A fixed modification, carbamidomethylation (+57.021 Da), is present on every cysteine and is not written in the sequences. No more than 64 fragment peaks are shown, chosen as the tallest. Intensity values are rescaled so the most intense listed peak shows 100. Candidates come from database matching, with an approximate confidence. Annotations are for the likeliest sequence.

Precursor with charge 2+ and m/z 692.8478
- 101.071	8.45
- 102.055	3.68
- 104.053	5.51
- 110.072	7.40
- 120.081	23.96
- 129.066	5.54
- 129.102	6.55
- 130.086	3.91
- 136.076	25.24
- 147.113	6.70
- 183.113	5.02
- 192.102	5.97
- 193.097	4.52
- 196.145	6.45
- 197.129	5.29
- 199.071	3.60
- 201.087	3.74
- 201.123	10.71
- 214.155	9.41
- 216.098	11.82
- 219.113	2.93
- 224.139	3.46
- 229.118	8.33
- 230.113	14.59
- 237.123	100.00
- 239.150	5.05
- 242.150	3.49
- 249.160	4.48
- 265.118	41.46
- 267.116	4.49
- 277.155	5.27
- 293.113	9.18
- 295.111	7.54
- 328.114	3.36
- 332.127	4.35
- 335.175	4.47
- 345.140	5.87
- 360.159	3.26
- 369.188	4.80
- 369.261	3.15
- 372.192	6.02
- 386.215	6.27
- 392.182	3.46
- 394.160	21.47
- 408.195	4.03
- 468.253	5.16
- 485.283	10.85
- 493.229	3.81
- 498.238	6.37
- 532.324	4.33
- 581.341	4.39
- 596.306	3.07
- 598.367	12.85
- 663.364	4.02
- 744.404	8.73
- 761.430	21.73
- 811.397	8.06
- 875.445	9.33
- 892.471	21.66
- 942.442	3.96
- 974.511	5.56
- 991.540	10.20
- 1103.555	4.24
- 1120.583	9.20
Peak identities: 230.113 y(2)+, 386.215 y(3)+, 485.283 y(4)+, 598.367 y(5)+, 761.430 y(6)+, 892.471 y(7)+, 991.540 y(8)+, 1120.583 y(9)+, 265.118 b(2)+, 394.160 b(3)+, 493.229 b(4)+, 369.188 y(3)-NH3+, 468.253 y(4)-NH3+, 581.341 y(5)-NH3+, 744.404 y(6)-NH3+, 875.445 y(7)-NH3+, 974.511 y(8)-NH3+, 1103.555 y(9)-NH3+, 237.123 a(2)+, 201.123 int. EV-CO, 229.118 int. EV, 249.160 int. YI-CO, 267.116 int. MY-CO, 277.155 int. YI, 293.113 int. YE, 295.111 int. MY, 360.159 int. EVM, 369.261 int. IVR, 392.182 int. YEV, 408.195 int. MYI, 532.324 int. YIVR, 102.055 immonium E, 104.053 immonium M, 136.076 immonium Y
Proposed peptides:
1) TYEVMYIVRPN	99%
Monoisotopic mass: 1383.6857 Da; Error: -3.3 ppm; Bonds covered: 8 of 10; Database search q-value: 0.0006; Protein: Small ribosomal subunit protein bS6 (rpsF, P66595); Protein's organism: Staphylococcus aureus; Order not fixed by the main ion series: T1-Y2, P10-N11

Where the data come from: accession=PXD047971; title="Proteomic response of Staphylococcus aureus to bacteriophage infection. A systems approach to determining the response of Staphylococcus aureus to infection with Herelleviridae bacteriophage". The sample was prepared from Staphylococcus aureus. Sample conditions: strain: SA191REV (sequence type 239); material: cells; medium: LB. Digested with trypsin. Recorded on Q Exactive HF.